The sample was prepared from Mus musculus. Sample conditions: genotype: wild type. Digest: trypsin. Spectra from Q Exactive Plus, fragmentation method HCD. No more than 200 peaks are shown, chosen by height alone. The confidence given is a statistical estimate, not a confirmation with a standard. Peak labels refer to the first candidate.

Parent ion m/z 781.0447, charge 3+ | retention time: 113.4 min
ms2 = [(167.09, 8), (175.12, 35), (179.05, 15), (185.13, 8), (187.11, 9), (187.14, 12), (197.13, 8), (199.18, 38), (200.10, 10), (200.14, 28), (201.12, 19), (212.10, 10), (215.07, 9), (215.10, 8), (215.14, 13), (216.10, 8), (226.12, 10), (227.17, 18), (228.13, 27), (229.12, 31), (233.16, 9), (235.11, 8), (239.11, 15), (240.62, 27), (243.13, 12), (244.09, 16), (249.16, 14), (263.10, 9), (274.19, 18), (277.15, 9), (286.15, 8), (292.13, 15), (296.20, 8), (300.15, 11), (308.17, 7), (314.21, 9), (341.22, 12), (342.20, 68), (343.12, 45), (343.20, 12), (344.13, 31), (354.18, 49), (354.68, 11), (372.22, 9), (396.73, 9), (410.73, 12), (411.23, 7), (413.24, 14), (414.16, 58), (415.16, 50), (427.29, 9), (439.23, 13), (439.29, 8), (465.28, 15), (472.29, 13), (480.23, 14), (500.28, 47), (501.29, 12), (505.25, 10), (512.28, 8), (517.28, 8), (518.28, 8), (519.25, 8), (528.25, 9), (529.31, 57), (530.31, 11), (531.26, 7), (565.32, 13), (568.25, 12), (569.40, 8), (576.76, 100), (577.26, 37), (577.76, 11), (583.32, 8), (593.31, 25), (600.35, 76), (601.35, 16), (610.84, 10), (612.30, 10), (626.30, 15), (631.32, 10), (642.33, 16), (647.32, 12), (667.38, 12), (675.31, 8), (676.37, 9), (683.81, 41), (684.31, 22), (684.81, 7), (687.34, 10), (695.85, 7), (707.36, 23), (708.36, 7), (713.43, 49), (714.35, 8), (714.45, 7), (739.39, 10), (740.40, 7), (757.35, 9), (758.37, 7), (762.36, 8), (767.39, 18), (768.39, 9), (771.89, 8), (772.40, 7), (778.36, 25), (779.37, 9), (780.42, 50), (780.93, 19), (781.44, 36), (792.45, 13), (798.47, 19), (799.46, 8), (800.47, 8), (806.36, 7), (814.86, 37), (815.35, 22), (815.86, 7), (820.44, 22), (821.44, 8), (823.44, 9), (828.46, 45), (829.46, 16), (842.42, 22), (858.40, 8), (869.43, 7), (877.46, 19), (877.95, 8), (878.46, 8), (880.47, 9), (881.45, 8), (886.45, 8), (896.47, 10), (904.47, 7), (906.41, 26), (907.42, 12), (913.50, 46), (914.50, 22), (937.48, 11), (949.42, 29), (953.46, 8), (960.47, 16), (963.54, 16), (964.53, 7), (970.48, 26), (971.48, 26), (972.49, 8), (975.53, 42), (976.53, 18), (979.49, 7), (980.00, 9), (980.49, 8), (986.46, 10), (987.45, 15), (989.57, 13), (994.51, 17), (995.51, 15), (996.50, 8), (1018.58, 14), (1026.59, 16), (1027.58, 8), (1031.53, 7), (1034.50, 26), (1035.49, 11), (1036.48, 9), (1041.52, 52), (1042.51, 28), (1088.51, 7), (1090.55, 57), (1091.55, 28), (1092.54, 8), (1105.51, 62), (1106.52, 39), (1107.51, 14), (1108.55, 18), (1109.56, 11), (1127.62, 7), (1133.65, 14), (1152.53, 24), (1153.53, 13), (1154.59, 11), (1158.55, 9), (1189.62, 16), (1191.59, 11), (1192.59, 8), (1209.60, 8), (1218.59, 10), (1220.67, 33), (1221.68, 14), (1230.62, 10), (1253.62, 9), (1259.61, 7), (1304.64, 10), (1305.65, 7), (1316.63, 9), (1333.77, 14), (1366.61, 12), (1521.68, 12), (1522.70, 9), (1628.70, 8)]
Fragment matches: 175.12 -> y1 +R, 472.29 -> y4 +PSI, 529.31 -> y5 +G, 600.35 -> y6 +A, 713.43 -> y7 +I, 828.46 -> y8 +D, 975.53 -> y9 +F, 1090.55 -> y10 +D, 1189.62 -> y11 +V, 1304.64 -> y12 +D, 286.15 -> b2 +RE, 480.23 -> b3 +H(+57.02), 240.62 -> b3(2+), 593.31 -> b4 +I, 707.36 -> b5 +N, 354.18 -> b5(2+), 820.44 -> b6 +L, 410.73 -> b6(2+), 877.46 -> b7 +G, 439.23 -> b7(2+), 519.25 -> b8(2+) +C(+57.02), 1152.53 -> b9 +D, 576.76 -> b9(2+), 626.30 -> b10(2+) +V, 1366.61 -> b11 +D, 683.81 -> b11(2+), 757.35 -> b12(2+) +F, 1628.70 -> b13 +D, 814.86 -> b13(2+), 228.13 -> y4-NH3(2+), 512.28 -> y5-NH3, 583.32 -> y6-NH3, 568.25 -> b9-NH3(2+), 565.32 -> a4, 792.45 -> a6, 226.12 -> AGP internal, 300.15 -> DIA internal, 341.22 -> INL internal, 354.68 -> b5(2+) isotope, 411.23 -> b6(2+) isotope, 530.31 -> y5 isotope, 577.26 -> b9(2+) isotope, 577.76 -> b9(2+) 2nd isotope, 601.35 -> y6 isotope, 684.31 -> b11(2+) isotope, 684.81 -> b11(2+) 2nd isotope, 708.36 -> b5 isotope, 815.35 -> b13(2+) isotope, 815.86 -> b13(2+) 2nd isotope, 829.46 -> y8 isotope, 976.53 -> y9 isotope, 1091.55 -> y10 isotope, 1092.54 -> y10 2nd isotope, 1153.53 -> b9 isotope, 1305.65 -> y12 isotope
Interpretation: REH(+57.02)INLGC(+57.02)DVDFDIAGPSIR (prob. 20%); alternatively (+57.02)-REHINLGC(+57.02)DVDFDIAGPSIR (prob. 15%); alternatively another sequence or form (prob. 65%)
The peaks do not settle the modification site.
Observed mass: 2340.112 Da